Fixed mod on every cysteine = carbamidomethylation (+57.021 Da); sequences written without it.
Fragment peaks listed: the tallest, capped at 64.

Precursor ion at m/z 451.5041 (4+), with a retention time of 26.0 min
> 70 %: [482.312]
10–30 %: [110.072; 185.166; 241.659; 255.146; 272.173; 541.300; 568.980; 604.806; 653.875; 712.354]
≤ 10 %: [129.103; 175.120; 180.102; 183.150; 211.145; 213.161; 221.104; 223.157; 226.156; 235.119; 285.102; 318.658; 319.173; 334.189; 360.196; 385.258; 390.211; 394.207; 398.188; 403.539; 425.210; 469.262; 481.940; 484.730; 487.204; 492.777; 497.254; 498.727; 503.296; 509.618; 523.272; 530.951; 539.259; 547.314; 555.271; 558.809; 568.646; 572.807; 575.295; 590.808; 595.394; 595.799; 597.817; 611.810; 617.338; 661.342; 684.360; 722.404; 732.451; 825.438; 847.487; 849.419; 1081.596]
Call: VLM(+15.99)HPKPHDHIPLPR
Match probability: 0.99
Modified residues: oxidation on M3
Chemical formula: C82H131N25O19S
Calculated mass: 1801.9774 Da
Matched intensity: 73%
Backbone bonds with an ion: 13 of 14
Protein: Beta-arrestin-2 (ARRB2, P32121)
Location: 343-357
Precursor neutral mass: 1801.987 Da
Order not shown by the fragments: P5-K6
Peaks accounted for: y1 = 175.120; y2 = 272.173; y3 = 385.258; y4 = 482.312; y4^2+ = 241.659; y5 = 595.394; y6 = 732.451; y7 = 847.487; y8^2+ = 492.777; y9 = 1081.596; y9^2+ = 541.300; y11^2+ = 653.875; y12^3+ = 481.940; y13^3+ = 530.951; y14^3+ = 568.646; b2 = 213.161; b3 = 360.196; b4 = 497.254; b6 = 722.404; b10^2+ = 604.806; b10^3+ = 403.539; b11^2+ = 661.342; y2-17 = 255.146; b10-18^2+ = 595.799; a2 = 185.166; a4 = 469.262; int IP-28 = 183.150; int IP = 211.145; int PK = 226.156; int HP = 235.119; int M(+15.99)H = 285.102; int LM(+15.99)H = 398.188; int PHDH = 487.204; int PKPHD = 575.295; int PKPHDH = 712.354; Imm-H = 110.072; y14^3+ M+1 = 568.980

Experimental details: The sample under study is from Homo sapiens. The fragments were produced by HCD.